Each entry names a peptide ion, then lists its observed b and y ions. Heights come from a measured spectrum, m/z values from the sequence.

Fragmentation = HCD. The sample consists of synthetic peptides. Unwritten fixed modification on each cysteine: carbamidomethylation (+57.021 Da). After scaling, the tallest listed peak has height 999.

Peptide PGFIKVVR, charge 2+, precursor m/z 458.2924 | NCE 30
155.081	629	b2
175.119	455	y1
251.179	15	y4++
272.168	61	b5++
274.187	117	y2
302.150	636	b3
307.721	83	y5++
373.256	390	y3
381.255	231	y6++
409.766	829	y7++
415.234	72	b4
501.351	999	y4
614.435	622	y5
642.397	22	b6
761.503	376	y6
818.525	899	y7

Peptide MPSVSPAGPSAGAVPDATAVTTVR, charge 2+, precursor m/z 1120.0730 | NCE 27
175.119	50	y1
229.101	24	b2
274.187	22	y2
316.133	35	b3
375.235	22	y3
415.201	59	b4
476.283	65	y4
502.233	200	b5
575.351	24	y5
599.286	18	b6
646.388	21	y6
670.323	111	b7
708.378	68	y15++
727.344	105	b8
747.436	42	y7
756.904	54	y16++
785.415	58	y17++
818.473	129	y8
869.460	999	y19++
911.429	33	b10
912.976	409	y20++
962.510	33	y21++
982.466	83	b11
1006.026	28	y22++
1030.553	679	y10
1039.488	29	b12
1054.553	164	y23++
1110.525	64	b13
1129.621	127	y11
1200.658	57	y12
1209.593	250	b14
1257.680	278	y13
1328.717	81	y14
1415.749	39	y15
1421.673	22	b16
1512.802	283	y16
1569.823	221	y17
1640.860	64	y18
1664.795	25	b19
1737.913	389	y19
1824.945	175	y20
1924.013	16	y21

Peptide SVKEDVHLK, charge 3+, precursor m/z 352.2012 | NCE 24
147.113	158	y1
187.108	165	b2
199.132	208	y3++
248.666	748	y4++
260.197	168	y2
280.140	23	b5++
306.179	20	y5++
370.701	58	y6++
397.256	239	y3
398.203	104	b7++
434.748	999	y7++
444.245	50	b4
454.745	19	b8++
484.282	120	y8++
496.324	53	y4
559.272	427	b5
611.351	99	y5
658.341	56	b6
740.394	236	y6